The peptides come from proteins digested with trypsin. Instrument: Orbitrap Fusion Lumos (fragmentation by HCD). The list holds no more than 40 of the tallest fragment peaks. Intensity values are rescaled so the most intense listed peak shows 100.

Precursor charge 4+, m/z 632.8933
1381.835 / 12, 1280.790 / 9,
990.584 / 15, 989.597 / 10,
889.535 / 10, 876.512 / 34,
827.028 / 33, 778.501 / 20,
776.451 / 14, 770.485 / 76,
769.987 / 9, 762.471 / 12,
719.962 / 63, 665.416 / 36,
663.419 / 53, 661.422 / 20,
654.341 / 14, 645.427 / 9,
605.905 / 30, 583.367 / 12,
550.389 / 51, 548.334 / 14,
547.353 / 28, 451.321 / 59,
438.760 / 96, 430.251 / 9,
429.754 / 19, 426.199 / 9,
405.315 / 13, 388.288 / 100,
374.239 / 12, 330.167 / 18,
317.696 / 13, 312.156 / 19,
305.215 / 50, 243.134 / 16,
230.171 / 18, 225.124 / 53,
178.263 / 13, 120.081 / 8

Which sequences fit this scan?
  [Acetyl]-SLSNK[TMTpro]LTLDK[TMTpro]LDVK[TMTpro]	0.99

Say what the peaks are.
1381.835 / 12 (?), 1280.790 / 9 (?),
990.584 / 15 (?), 989.597 / 10 (b6),
889.535 / 10 (?), 876.512 / 34 (b5),
827.028 / 33 (y9++), 778.501 / 20 (y4),
776.451 / 14 (int DK[TMTpro]LD), 770.485 / 76 (y8++),
769.987 / 9 (?), 762.471 / 12 (int TLDK[TMTpro]),
719.962 / 63 (y7++), 665.416 / 36 (y3),
663.419 / 53 (y6++), 661.422 / 20 (int LDK[TMTpro]),
654.341 / 14 (?), 645.427 / 9 (?),
605.905 / 30 (y5++), 583.367 / 12 (?),
550.389 / 51 (y2), 548.334 / 14 (int DK[TMTpro]),
547.353 / 28 (int NK[TMTpro]), 451.321 / 59 (y1),
438.760 / 96 (b5++), 430.251 / 9 (b5-NH3++),
429.754 / 19 (b5-H2O++), 426.199 / 9 (b4-H2O),
405.315 / 13 (?), 388.288 / 100 (?),
374.239 / 12 (?), 330.167 / 18 (b3),
317.696 / 13 (?), 312.156 / 19 (b3-H2O),
305.215 / 50 (tag ion), 243.134 / 16 (b2),
230.171 / 18 (?), 225.124 / 53 (b2-H2O),
178.263 / 13 (?), 120.081 / 8 (?)

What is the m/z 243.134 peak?
It is b2 at m/z 243.134: the first 2 residues (SL), charge 1+.

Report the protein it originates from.
Phosphoglycerate kinase 1 (Pgk1, P09411), residues 2 to 15.